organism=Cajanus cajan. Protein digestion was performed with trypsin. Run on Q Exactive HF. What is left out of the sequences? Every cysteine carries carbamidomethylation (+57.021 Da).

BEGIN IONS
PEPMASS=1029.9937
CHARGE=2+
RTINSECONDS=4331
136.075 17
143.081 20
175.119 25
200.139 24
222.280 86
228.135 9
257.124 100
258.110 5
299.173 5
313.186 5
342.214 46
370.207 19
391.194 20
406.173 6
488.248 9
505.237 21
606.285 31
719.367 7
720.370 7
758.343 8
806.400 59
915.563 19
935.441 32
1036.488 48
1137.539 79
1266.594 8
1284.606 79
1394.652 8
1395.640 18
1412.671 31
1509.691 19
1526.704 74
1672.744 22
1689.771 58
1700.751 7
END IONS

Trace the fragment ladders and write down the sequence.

The 2+ precursor ion, m/z 1029.9937, has neutral mass 2057.973 Da.

y-ion ladder, read starting at the C-terminus, from H2O plus a proton (19.018):
y1 175.119: +156.101 = R
y3 391.194: +216.075 = perhaps D + T, or E + S (order unknown)
y4 505.237: +114.043 = N
y5 606.285: +101.048 = T
y6 719.367: +113.082 = L/I
y7 806.400: +87.033 = S
y8 935.441: +129.041 = E
y9 1036.488: +101.047 = T
y10 1137.539: +101.051 = T
y11 1284.606: +147.067 = F
y12 1412.671: +128.065 = Q
y13 1526.704: +114.033 = N
y14 1689.771: +163.067 = Y
From the last y ion up to MH+: 369.21 = a gap that this step does not resolve

b ions, from the N-terminus, starting at a proton (1.007):
b2 143.081: +142.074 = a gap consistent with A + A
b3 257.124: +114.043 = N
b4 370.207: +113.083 = L/I

So far the sequence reads <142.074>NLYNQFTTESLTN<216.075>R, with masses in place of the unread parts. L = Leu or Ile.

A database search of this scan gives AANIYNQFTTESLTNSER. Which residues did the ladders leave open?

Gap 142.074 -> AA (142.074)
Gap 216.075 -> SE (216.075)
Its calculated mass is 2057.965 Da, and the precursor gives 2057.973.

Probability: 99%
Explained peaks:
mz,ion
136.075,imm Y
143.081,b2
175.119,y1
200.139,int NI-CO
228.135,int NI
257.124,b3
299.173,int ANI
342.214,a4
370.207,b4
391.194,y3
406.173,int YNQ
505.237,y4
606.285,y5
719.367,y6
758.343,b7-NH3
806.400,y7
935.441,y8
1036.488,y9
1137.539,y10
1266.594,y11-H2O
1284.606,y11
1394.652,y12-H2O
1395.640,y12-NH3
1412.671,y12
1509.691,y13-NH3
1526.704,y13
1672.744,y14-NH3
1689.771,y14